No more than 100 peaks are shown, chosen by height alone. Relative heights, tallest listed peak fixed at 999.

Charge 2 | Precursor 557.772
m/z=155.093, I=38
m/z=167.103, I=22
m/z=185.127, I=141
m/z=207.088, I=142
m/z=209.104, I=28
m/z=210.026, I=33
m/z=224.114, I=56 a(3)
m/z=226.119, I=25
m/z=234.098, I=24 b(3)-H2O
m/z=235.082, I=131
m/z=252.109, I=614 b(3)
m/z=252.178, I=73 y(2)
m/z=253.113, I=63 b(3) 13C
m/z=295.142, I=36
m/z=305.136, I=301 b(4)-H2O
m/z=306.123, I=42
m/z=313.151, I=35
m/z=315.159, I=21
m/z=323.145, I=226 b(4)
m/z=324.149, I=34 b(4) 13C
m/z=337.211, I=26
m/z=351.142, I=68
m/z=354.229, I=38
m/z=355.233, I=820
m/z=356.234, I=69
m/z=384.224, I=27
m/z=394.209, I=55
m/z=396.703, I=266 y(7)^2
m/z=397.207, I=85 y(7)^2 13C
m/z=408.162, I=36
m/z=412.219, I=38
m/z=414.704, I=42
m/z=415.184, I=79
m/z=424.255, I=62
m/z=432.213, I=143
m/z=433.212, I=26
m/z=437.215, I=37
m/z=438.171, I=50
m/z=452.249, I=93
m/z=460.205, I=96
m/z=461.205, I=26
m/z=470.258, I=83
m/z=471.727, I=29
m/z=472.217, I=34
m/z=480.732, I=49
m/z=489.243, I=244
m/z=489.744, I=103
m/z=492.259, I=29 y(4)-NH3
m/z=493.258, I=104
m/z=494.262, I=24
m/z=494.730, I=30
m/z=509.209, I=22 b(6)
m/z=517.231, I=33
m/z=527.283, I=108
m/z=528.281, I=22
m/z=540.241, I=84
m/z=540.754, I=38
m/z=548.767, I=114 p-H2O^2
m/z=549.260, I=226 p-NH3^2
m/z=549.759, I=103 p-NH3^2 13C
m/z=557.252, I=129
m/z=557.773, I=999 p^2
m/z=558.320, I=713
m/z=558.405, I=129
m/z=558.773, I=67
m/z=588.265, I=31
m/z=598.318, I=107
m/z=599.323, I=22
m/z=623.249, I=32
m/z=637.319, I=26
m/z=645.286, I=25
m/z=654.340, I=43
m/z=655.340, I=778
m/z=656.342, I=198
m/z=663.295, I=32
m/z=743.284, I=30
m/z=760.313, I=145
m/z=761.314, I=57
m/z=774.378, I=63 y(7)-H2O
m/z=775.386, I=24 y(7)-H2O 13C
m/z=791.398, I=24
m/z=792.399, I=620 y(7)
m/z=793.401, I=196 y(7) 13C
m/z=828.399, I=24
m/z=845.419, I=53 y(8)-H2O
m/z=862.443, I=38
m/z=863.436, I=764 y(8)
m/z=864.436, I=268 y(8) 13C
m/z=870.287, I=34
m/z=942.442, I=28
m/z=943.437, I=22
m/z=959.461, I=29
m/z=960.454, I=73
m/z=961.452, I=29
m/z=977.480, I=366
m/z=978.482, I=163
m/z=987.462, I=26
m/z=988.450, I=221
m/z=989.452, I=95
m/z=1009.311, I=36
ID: GHGAEGPQEPK[Label:13C(6)15N(2)]
Match probability: 0.60
Also possible: HGGAEGPQEPK[Label:13C(6)15N(2)] (prob. 0.10)
Two adjacent residues could be the other way round.
Measured neutral mass: 1113.529 Da

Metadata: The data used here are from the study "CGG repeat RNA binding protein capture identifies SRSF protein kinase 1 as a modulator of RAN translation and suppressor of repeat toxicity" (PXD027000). Sample from Homo sapiens. The sample: strain: HEK293T; material: cells; extract: FLAG pull-down of PP7-tagged RNA. The digest was prepared with trypsin. The fragmentation method was HCD, and the measurements were made on Orbitrap Fusion.